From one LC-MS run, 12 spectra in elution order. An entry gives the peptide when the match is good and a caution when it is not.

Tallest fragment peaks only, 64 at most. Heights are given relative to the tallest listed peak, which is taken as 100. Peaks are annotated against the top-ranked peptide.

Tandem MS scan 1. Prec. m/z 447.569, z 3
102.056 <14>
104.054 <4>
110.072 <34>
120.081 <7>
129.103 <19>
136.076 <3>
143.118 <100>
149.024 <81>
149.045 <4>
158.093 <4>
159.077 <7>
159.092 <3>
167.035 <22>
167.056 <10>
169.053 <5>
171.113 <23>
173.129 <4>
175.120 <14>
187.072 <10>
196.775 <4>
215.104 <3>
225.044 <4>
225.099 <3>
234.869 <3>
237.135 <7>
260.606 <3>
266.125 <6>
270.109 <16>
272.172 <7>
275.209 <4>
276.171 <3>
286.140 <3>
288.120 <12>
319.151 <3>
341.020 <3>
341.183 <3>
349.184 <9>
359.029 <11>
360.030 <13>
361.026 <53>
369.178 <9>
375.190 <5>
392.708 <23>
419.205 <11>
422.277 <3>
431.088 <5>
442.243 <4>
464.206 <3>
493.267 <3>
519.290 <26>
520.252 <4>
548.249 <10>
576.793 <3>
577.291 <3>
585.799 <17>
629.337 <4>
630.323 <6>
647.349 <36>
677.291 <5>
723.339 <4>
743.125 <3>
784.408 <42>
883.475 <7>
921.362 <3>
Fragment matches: 175.120 y1; 349.184 y3; 519.290 y5; 647.349 y6; 784.408 y7; 392.708 y7++; 883.475 y8; 442.243 y8++; 585.799 y11++; 171.113 b2; 286.140 b3; 158.093 y1-NH3; 629.337 y6-H2O; 630.323 y6-NH3; 576.793 y11-H2O++; 577.291 y11-NH3++; 143.118 a2; 159.077 internal DA-CO; 187.072 internal DA; 215.104 internal VD; 237.135 internal VH; 266.125 internal HQ; 270.109 internal DAT-H2O; 288.120 internal DAT; 110.072 immonium H
Candidates, best first:
- AVDATVHQAVSSR - firm, 99%
Calculated mass: 1339.6844 Da
Source protein: Protein disulfide-isomerase A6 (pdia6, A0A8P4GEN7)
Residues: 228-240
Taxon: Dicentrarchus labrax
Specificity: one end was not made by the enzyme

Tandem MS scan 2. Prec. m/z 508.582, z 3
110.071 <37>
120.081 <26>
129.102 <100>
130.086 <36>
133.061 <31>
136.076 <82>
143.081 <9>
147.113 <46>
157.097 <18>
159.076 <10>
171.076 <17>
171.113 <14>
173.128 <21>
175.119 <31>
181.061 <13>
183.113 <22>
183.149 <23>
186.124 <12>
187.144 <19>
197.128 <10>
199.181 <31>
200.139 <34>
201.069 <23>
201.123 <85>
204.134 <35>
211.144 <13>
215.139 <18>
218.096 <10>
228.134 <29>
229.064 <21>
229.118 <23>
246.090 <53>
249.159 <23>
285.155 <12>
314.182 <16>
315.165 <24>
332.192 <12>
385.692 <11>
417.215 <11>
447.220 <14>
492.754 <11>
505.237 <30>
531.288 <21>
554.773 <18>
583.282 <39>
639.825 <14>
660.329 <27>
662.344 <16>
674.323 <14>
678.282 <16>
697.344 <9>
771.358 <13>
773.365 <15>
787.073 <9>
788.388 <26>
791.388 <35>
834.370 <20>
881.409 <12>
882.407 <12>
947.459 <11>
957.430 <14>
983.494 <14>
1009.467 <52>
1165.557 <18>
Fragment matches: 147.113 y1; 204.134 y2; 332.192 y3; 447.220 y4; 881.409 y7; 1009.467 y9; 505.237 y9++; 554.773 y10++; 1165.557 y11; 583.282 y11++; 639.825 y12++; 246.090 b2; 129.102 y1-H2O; 130.086 y1-NH3; 186.124 y2-H2O; 314.182 y3-H2O; 315.165 y3-NH3; 229.064 b2-NH3; 218.096 a2; 228.134 internal VGA; 285.155 internal NLG; 136.076 immonium Y; 882.407 y7 isotope
Candidates, best first:
- MNLGVGAYRDDQGK - firm, 99%
Calculated mass: 1522.7198 Da
Source protein: Aspartate aminotransferase (LOC127351628, A0A8C4EX40)
Residues: 78-91
Taxon: Dicentrarchus labrax

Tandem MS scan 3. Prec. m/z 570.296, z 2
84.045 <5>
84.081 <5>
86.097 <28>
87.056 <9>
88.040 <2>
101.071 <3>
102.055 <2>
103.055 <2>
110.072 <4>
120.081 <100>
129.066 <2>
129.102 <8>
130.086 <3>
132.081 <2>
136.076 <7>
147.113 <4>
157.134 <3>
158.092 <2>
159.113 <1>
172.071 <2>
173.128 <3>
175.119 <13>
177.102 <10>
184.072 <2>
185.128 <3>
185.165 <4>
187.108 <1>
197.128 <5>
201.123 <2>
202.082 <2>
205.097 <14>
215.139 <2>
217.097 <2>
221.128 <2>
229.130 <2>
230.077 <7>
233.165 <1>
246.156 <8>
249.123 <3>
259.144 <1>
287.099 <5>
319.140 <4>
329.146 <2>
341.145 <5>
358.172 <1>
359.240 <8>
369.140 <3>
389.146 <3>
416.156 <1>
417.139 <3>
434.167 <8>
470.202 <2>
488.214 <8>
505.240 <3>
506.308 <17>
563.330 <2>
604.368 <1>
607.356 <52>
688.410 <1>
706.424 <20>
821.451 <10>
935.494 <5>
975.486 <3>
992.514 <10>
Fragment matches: 175.119 y1; 246.156 y2; 359.240 y3; 506.308 y4; 607.356 y5; 706.424 y6; 821.451 y7; 935.494 y8; 992.514 y9; 205.097 b2; 319.140 b3; 434.167 b4; 158.092 y1-NH3; 229.130 y2-NH3; 688.410 y6-H2O; 975.486 y9-NH3; 416.156 b4-H2O; 417.139 b4-NH3; 177.102 a2; 157.134 internal LA-CO; 172.071 internal GN; 173.128 internal VT-CO; 185.128 internal LA; 201.123 internal VT; 202.082 internal ND-CO; 221.128 internal TF-CO; 230.077 internal ND; 249.123 internal TF; 287.099 internal GND; 329.146 internal NDV; 86.097 immonium L/I; 87.056 immonium N; 88.040 immonium D; 120.081 immonium F
Candidates, best first:
- FGNDVTFLAR - firm, 99%
Calculated mass: 1138.5771 Da
Source protein: Nuclear protein localization protein 4 homolog (nploc4, A0A8P4G364)
Residues: 459-468
Taxon: Dicentrarchus labrax

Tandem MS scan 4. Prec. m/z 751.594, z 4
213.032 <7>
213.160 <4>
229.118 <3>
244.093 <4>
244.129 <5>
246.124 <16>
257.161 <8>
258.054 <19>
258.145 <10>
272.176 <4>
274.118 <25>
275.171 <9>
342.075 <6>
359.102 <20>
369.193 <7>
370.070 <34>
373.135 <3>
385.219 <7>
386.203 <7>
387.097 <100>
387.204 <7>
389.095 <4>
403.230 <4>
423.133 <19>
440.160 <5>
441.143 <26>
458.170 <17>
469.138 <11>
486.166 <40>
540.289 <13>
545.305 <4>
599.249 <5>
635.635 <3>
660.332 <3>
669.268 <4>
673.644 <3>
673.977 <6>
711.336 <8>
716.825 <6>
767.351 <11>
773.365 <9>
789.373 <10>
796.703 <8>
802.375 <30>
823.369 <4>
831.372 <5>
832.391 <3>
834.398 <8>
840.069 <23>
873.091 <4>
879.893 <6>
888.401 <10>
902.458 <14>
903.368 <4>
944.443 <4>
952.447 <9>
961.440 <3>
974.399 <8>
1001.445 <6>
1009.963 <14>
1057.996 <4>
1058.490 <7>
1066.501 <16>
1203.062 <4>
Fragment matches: 275.171 y2; 403.230 y3; 540.289 y4; 832.391 y6; 961.440 y7; 716.825 y11++; 767.351 y12++; 831.372 y13++; 888.401 y14++; 952.447 y15++; 1009.963 y16++; 673.644 y16+++; 1066.501 y17++; 711.336 y17+++; 773.365 y18+++; 1203.062 y19++; 802.375 y19+++; 840.069 y20+++; 873.091 y21+++; 258.054 b2; 387.097 b3; 486.166 b4; 599.249 b5; 257.161 y2-H2O; 258.145 y2-NH3; 385.219 y3-H2O; 386.203 y3-NH3; 879.893 y14-NH3++; 1001.445 y16-NH3++; 1057.996 y17-NH3++; 370.070 b3-NH3; 469.138 b4-NH3; 359.102 a3; 458.170 a4; 213.160 internal VI; 229.118 internal EV; 244.129 internal DK; 246.124 internal SW-CO; 274.118 internal SW; 369.193 internal ISW-H2O; 387.204 internal ISW; 673.977 y16+++ isotope; 1058.490 y17-NH3++ isotope
Candidates, best first:
- C(cam)N(-nh3)EVISWLDKNQTAERDEYEHQQK - fair, 75%

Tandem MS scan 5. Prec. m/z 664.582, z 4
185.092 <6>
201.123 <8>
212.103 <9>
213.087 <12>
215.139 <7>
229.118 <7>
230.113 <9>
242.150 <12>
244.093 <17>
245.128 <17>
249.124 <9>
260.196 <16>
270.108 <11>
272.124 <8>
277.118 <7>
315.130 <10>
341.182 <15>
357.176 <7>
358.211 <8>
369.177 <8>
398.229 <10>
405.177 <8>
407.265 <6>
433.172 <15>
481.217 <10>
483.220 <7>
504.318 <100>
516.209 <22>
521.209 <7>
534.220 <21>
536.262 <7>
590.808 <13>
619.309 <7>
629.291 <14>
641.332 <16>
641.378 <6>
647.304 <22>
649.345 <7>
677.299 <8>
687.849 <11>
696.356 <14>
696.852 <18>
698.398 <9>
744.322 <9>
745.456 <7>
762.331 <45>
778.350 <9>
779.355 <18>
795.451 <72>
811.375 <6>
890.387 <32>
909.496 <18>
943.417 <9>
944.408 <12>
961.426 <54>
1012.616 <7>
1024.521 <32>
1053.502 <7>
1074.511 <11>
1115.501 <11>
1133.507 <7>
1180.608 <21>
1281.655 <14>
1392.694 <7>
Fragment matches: 260.196 y2; 407.265 y3; 504.318 y4; 641.378 y5; 698.398 y6; 795.451 y7; 398.229 y7++; 909.496 y8; 1024.521 y9; 1180.608 y11; 590.808 y11++; 1281.655 y12; 641.332 y12++; 1133.507 b11; 1392.694 y13-NH3; 696.356 y13-H2O++; 696.852 y13-NH3++; 1115.501 b11-H2O; 242.150 a3; 185.092 internal PN(deam)-CO; 201.123 internal LD-CO; 212.103 internal NP; 213.087 internal PN(deam); 215.139 internal TL; 229.118 internal LD; 230.113 internal QT; 244.093 internal DQ; 245.128 internal PF; 270.108 internal PN(deam)G; 272.124 internal GVD; 315.130 internal DQA; 357.176 internal LDQ; 358.211 internal PFI; 433.172 internal PN(deam)GY; 534.220 internal PN(deam)GYT; 536.262 internal PGHPF; 647.304 internal PN(deam)GYTL; 649.345 internal PGHPFI
Candidates, best first:
- ATPN(deam)GYTLDQAIQTGVDNPGHPFIK - fair, 75%

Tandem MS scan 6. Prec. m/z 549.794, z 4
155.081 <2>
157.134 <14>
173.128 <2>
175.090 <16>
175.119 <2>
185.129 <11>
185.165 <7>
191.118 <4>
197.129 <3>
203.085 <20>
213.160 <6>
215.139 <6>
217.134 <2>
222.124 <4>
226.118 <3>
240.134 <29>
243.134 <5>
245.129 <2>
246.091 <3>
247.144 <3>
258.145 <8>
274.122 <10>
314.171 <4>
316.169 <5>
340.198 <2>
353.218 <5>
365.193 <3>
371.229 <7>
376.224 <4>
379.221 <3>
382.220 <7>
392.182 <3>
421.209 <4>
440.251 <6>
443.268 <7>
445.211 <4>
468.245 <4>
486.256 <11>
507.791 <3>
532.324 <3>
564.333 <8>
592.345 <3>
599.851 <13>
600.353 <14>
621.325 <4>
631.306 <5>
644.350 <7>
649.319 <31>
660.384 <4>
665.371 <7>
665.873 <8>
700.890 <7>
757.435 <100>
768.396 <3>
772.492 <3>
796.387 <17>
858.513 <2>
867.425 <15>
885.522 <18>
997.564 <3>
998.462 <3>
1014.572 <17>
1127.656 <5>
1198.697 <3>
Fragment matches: 376.224 y3; 532.324 y4; 660.384 y5; 757.435 y6; 379.221 y6++; 443.268 y7++; 1014.572 y8; 507.791 y8++; 1127.656 y9; 564.333 y9++; 1198.697 y10; 599.851 y10++; 665.371 y11++; 700.890 y12++; 258.145 b2; 371.229 b3; 486.256 b4; 649.319 b5; 796.387 b6; 867.425 b7; 998.462 b8; 240.134 b2-H2O; 353.218 b3-H2O; 468.245 b4-H2O; 631.306 b5-H2O; 621.325 a5; 768.396 a6; 157.134 internal AL-CO; 175.090 internal AM-CO; 185.129 internal AL; 203.085 internal AM; 215.139 internal EL-CO; 217.134 internal PF-CO; 226.118 internal PQ; 243.134 internal EL; 245.129 internal PF; 274.122 internal AMA; 314.171 internal ALE; 316.169 internal MAL; 382.220 internal PQR; 392.182 internal LDY; 445.211 internal MALE; 600.353 y10++ isotope; 665.873 y11++ isotope
Candidates, best first:
- KELDYFAMALEKPQRPFL - firm, 99%
Calculated mass: 2195.1449 Da
Source protein: Phosphoglycerate kinase (pgk1, A0A8C4IFY6)
Residues: 193-210
Taxon: Dicentrarchus labrax
Specificity: one end was not made by the enzyme

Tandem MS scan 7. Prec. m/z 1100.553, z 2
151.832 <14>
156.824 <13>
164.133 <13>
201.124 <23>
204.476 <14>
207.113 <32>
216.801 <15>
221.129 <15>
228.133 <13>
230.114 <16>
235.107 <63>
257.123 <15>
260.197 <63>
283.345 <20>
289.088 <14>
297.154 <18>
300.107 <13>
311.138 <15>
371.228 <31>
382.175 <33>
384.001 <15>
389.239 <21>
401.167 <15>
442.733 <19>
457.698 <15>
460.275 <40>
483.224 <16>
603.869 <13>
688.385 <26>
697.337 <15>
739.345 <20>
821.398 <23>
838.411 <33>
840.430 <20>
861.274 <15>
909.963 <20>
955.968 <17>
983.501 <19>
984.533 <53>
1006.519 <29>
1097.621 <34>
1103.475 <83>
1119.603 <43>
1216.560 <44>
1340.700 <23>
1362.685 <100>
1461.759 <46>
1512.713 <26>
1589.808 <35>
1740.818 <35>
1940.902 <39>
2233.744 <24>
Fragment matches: 260.197 y2; 389.239 y3; 460.275 y4; 688.385 y6; 984.533 y9; 1097.621 y10; 1362.685 y13; 1461.759 y14; 1589.808 y15; 909.963 y17++; 983.501 y18++; 235.107 b2; 382.175 b3; 483.224 b4; 739.345 b6; 838.411 b7; 1103.475 b10; 1216.560 b11; 1512.713 b14; 1740.818 b16; 1940.902 b18; 371.228 y3-H2O; 207.113 a2; 228.133 internal QV; 230.114 internal TQ; 257.123 internal QQ; 297.154 internal PAQ; 311.138 internal YF
Candidates, best first:
- AYFTQQVGADLPAQVEAELK with a sodium ion in place of a proton (+21.982 Da) (unlocalised) - good, 90%
Source protein: phosphoenolpyruvate carboxykinase (GTP) (pck2, A0A8C4DW15)
Residues: 628-647
Taxon: Dicentrarchus labrax

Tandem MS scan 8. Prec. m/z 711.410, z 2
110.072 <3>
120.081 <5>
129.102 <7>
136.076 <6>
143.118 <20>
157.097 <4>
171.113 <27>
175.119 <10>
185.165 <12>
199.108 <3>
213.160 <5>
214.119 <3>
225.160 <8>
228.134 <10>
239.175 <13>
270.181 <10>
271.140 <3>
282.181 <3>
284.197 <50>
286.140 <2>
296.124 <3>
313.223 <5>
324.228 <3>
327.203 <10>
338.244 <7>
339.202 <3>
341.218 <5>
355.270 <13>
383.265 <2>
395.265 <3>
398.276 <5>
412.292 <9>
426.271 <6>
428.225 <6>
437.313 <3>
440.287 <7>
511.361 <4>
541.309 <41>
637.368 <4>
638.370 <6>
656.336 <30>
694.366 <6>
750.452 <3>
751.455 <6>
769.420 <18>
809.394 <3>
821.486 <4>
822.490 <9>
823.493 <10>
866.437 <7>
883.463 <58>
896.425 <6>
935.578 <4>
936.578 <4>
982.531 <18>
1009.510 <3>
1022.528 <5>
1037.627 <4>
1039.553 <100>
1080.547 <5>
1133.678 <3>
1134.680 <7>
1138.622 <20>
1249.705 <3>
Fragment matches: 175.119 y1; 428.225 y4; 541.309 y5; 656.336 y6; 769.420 y7; 883.463 y8; 982.531 y9; 1039.553 y10; 1138.622 y11; 171.113 b2; 284.197 b3; 383.265 b4; 440.287 b5; 866.437 y8-NH3; 1022.528 y10-NH3; 143.118 a2; 355.270 a4; 412.292 a5; 129.102 internal VG-CO; 157.097 internal VG; 185.165 internal LV-CO; 213.160 internal LV; 214.119 internal VN; 228.134 internal NL; 270.181 internal GLV; 271.140 internal GVN; 327.203 internal VNL
Candidates, best first:
- LGLVGVNLDLN(-nh3)GVR - fair, 70%

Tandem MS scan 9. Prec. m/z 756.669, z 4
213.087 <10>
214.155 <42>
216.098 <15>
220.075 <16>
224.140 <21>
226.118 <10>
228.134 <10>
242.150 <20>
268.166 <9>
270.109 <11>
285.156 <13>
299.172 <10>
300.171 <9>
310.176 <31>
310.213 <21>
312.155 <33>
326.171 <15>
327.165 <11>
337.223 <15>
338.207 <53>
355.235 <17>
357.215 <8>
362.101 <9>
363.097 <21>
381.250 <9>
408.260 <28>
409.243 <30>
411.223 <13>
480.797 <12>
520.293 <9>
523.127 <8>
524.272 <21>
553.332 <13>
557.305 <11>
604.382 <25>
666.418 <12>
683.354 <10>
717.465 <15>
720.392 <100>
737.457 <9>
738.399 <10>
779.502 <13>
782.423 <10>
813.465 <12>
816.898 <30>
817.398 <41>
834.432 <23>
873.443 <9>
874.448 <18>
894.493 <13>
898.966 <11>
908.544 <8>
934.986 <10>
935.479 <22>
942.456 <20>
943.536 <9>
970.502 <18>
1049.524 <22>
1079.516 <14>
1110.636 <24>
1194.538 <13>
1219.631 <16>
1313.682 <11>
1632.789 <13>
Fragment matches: 310.176 y2; 409.243 y3; 524.272 y4; 720.392 y6; 834.432 y7; 935.479 y8; 1049.524 y9; 1219.631 y11; 242.150 b2; 355.235 b3; 224.140 b2-H2O; 337.223 b3-H2O; 338.207 b3-NH3; 408.260 b4-H2O; 604.382 b6-H2O; 717.465 b7-H2O; 480.797 b9-H2O++; 214.155 a2; 216.098 internal NT; 228.134 internal IN; 268.166 internal APV; 285.156 internal GIN; 310.213 internal PVI; 312.155 internal PVD; 357.215 internal IKD; 381.250 internal LAPV; 411.223 internal PVDV; 553.332 internal PVIKD; 666.418 internal PVIKDI
Candidates, best first:
- QLLAPVIKDIIEDKN(deam)LGINTNPVDVYK - fair, 80%
- QLLAPVIKDIIEDKNLGINTNPVDVYK via the M+1 peak - speculative, 5%
Either deamidation, or the instrument picked a heavier isotope.
Source protein: IQ motif containing GTPase activating protein 2 (iqgap2, A0A8C4IQQ0)
Residues: 1077-1103
Taxon: Dicentrarchus labrax

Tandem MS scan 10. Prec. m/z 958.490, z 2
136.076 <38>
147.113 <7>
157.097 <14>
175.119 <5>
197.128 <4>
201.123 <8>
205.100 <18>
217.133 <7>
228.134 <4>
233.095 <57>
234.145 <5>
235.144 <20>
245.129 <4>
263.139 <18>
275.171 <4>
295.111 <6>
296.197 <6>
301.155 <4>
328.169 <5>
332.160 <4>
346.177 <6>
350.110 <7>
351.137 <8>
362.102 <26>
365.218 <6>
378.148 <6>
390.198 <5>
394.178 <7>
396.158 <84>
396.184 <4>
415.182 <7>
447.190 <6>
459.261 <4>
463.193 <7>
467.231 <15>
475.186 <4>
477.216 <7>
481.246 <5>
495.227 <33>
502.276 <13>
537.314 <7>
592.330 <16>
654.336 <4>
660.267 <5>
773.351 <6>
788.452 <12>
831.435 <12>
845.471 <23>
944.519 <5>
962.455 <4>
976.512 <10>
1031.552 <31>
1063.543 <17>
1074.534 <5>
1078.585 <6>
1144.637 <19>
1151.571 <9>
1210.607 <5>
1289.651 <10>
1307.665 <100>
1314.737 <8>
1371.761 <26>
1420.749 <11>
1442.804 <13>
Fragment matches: 147.113 y1; 234.145 y2; 592.330 y6; 788.452 y8; 845.471 y9; 976.512 y10; 1063.543 y11; 1210.607 y12; 1307.665 y13; 654.336 y13++; 1420.749 y14; 233.095 b2; 396.158 b3; 495.227 b4; 1289.651 y13-H2O; 378.148 b3-H2O; 477.216 b4-H2O; 205.100 a2; 467.231 a4; 157.097 internal VG; 197.128 internal PV; 201.123 internal LS; 217.133 internal PF-CO; 235.144 internal YV-CO; 245.129 internal PF; 263.139 internal YV; 295.111 internal MY; 332.160 internal PFS; 394.178 internal MYV; 136.076 immonium Y
Candidates, best first:
- TMYVIPFSMGPVGSTLSK via the M+1 peak - firm, 99%
Calculated mass: 1913.9631 Da
Source protein: phosphoenolpyruvate carboxykinase (GTP) (pck2, A0A8C4DW15)
Residues: 167-184
Taxon: Dicentrarchus labrax

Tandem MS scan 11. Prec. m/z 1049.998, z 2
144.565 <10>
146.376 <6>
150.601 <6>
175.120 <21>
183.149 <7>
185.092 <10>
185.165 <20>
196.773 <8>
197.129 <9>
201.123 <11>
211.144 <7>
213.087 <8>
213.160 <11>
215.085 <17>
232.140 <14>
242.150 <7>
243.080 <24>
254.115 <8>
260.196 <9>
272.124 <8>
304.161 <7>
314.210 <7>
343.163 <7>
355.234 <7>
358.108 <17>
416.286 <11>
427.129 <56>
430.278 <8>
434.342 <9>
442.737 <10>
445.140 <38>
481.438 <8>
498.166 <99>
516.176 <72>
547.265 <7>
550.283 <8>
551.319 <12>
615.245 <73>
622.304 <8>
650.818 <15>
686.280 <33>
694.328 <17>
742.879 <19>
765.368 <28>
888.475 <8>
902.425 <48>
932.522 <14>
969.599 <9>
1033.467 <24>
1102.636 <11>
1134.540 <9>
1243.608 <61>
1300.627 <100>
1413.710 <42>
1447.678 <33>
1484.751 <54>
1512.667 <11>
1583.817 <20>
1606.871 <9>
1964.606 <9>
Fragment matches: 175.120 y1; 304.161 y2; 547.265 y4; 694.328 y5; 765.368 y6; 902.425 y7; 1033.467 y8; 1243.608 y10; 622.304 y10++; 1300.627 y11; 650.818 y11++; 1413.710 y12; 1484.751 y13; 742.879 y13++; 1583.817 y14; 243.080 b2; 358.108 b3; 445.140 b4; 516.176 b5; 615.245 b6; 686.280 b7; 427.129 b4-H2O; 498.166 b5-H2O; 215.085 a2; 183.149 internal PL-CO; 211.144 internal PL; 242.150 internal AVA; 355.234 internal AVAL; 550.283 internal PLMHA
Candidates, best first:
- C(pyrocam)VDSAVALGPLMHAFGWER - fair, 75%

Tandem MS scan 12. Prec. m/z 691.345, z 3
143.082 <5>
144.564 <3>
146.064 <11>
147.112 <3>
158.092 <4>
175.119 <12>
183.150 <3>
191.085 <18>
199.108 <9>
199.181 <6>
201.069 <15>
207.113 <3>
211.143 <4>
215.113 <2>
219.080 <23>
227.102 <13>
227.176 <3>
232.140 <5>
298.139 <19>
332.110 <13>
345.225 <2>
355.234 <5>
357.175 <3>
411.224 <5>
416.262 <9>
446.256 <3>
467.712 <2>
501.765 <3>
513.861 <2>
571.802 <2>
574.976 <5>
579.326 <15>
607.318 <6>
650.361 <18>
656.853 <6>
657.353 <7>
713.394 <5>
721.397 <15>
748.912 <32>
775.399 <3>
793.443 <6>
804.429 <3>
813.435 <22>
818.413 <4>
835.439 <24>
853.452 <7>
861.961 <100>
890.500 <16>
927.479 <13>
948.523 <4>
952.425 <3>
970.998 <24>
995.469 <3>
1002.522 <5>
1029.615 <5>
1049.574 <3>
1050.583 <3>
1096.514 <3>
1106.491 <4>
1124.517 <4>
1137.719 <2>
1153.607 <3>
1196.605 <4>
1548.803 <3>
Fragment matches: none made
Candidates, best first: not identified

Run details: The material is from Dicentrarchus labrax. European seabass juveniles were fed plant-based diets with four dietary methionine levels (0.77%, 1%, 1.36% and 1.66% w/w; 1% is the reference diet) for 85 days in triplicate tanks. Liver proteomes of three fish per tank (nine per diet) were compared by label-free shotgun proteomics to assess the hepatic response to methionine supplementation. Experimental condition: material: liver; time: 85 days of feeding. Protease: trypsin. Tandem mass spectra were obtained on Q Exactive.